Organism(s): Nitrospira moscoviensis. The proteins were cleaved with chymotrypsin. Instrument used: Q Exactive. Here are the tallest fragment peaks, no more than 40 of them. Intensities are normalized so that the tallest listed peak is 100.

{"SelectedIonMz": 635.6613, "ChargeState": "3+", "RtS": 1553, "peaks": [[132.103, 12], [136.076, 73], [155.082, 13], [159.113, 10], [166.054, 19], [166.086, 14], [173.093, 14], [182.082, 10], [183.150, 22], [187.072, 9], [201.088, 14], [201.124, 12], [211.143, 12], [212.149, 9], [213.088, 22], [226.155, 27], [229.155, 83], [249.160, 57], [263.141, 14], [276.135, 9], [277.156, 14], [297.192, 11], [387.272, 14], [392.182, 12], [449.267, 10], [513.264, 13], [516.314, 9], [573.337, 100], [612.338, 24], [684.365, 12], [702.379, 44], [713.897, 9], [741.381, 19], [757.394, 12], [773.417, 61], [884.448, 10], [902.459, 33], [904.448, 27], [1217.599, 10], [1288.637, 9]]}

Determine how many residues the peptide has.
Its length is 17 residues.

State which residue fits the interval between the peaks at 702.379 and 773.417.
Subtraction gives 71.038, which matches the residue mass of alanine (A) (71.037).

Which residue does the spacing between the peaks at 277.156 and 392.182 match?
The gap equals 115.026 and corresponds to aspartate (D), which has a residue mass of 115.027.

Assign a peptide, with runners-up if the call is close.
LYDPKASEVEAEGERVL [very high, 99%]

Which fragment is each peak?
y1 +L = 132.103 | y3 +RV = 387.272 | y4 +E = 516.314 | y5 +G = 573.337 | y6 +E = 702.379 | y7 +A = 773.417 | y8 +E = 902.459 | y11 +SEV = 1217.599 | y12 +A = 1288.637 | y14(2+) +PK = 757.394 | b2 +LY = 277.156 | b3 +D = 392.182 | b8 = 904.448 | y6-H2O = 684.365 | y8-H2O = 884.448 | a2 = 249.160 | internal-EA-CO = 173.093 | internal-EG = 187.072 | internal-EA = 201.088 | internal-DP = 213.088 | internal-PK = 226.155 | internal-PKA = 297.192 | internal-PKASE = 513.264 | internal-PKASEV = 612.338 | imm(Y) = 136.076

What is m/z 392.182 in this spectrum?
m/z: 392.182 | Ion: b3 | Description: the first 3 residues (LYD), charge 1+

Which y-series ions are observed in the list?
y1, y3, y4, y5, y6, y7, y8, y11, y12 and y14.